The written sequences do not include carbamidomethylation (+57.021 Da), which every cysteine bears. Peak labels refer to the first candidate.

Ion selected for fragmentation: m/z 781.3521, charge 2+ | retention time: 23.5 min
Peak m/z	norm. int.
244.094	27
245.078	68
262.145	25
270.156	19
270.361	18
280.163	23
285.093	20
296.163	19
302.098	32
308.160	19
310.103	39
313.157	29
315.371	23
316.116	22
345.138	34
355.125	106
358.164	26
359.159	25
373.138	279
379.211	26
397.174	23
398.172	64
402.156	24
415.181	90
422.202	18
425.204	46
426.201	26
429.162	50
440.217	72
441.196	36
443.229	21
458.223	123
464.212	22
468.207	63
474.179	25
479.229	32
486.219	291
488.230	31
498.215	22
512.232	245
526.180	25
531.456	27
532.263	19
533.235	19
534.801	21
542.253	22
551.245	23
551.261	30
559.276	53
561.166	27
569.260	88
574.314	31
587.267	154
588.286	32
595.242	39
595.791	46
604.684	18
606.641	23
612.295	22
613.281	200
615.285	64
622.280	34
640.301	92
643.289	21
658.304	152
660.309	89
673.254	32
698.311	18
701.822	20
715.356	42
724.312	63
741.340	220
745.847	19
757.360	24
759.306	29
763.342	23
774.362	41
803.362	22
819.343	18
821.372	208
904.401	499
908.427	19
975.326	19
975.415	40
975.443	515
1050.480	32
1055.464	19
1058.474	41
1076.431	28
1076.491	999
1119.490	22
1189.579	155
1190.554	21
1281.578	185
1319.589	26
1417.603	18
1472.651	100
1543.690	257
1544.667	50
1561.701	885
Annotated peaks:
m/z 425.204: y3
m/z 512.232: y4
m/z 613.281: y5
m/z 741.340: y6
m/z 904.401: y7
m/z 975.443: y8
m/z 488.230: y8++
m/z 1076.491: y9
m/z 1189.579: y10
m/z 745.847: y13++
m/z 244.094: b3
m/z 373.138: b4
m/z 486.219: b5
m/z 587.267: b6
m/z 658.304: b7
m/z 821.372: b8
m/z 1050.480: b10
m/z 724.312: y6-NH3
m/z 479.229: y8-H2O++
m/z 1058.474: y9-H2O
m/z 1472.651: y13-H2O
m/z 355.125: b4-H2O
m/z 468.207: b5-H2O
m/z 569.260: b6-H2O
m/z 640.301: b7-H2O
m/z 803.362: b8-H2O
m/z 1119.490: b11-H2O
m/z 345.138: a4
m/z 458.223: a5
m/z 559.276: a6
m/z 1561.701: precursor
m/z 245.078: internal-DE
m/z 302.098: internal-GDE
m/z 358.164: internal-DEL
m/z 415.181: internal-GDEL
m/z 464.212: internal-TAYQ
First choice: AGDELTAYQTSYDK 0.99
Theoretical neutral mass: 1560.6944 Da
Precursor mass error: -3.0 ppm
Bond coverage: 10 of 13
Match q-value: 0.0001
Species: Caulobacter vibrioides
Order not shown by the fragments: G2-D3, Y12-K14

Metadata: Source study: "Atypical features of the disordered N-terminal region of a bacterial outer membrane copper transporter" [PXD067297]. Taxon: Caulobacter vibrioides NA1000. Periplasmic/OM extraction with Zwittergent, FASP digestion with trypsin or trypsin/Glu-C, nanoElute C18 column, timsTOF Pro PASEF, Mascot search. Conditions of this sample: strain: NA1000; medium: PYE. Digest: trypsin. Data were collected on timsTOF Pro.